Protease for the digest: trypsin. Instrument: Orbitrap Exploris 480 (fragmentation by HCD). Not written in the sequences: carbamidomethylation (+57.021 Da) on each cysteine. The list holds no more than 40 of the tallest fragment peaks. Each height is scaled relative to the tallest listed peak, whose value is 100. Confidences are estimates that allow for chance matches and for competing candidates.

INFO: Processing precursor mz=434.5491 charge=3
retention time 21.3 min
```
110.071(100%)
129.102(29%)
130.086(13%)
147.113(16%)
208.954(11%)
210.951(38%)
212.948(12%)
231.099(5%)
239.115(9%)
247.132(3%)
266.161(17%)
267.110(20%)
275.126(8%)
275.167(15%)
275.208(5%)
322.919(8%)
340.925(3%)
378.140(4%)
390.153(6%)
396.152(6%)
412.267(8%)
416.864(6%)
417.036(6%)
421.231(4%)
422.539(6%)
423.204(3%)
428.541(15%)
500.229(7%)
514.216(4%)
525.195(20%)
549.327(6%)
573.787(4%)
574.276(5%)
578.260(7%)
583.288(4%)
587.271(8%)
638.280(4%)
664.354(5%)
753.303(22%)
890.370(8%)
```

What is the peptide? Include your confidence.
HEEEIDHHKK, high, 99%

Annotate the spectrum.
110.071 (immonium H); 129.102 (y1-H2O); 130.086 (y1-NH3); 147.113 (y1); 239.115 (a2); 247.132 (int(HH-CO)); 266.161 (int(HK)); 267.110 (b2); 275.126 (int(HH)); 275.167 (y4²⁺); 275.208 (y2); 378.140 (b3-H2O); 390.153 (int(DHH)); 396.152 (b3); 412.267 (y3); 428.541 (parent-H2O³⁺); 514.216 (b8²⁺); 525.195 (b4); 549.327 (y4); 573.787 (y9-H2O²⁺); 574.276 (y9-NH3²⁺); 578.260 (b9²⁺); 638.280 (b5); 664.354 (y5); 753.303 (b6); 890.370 (b7)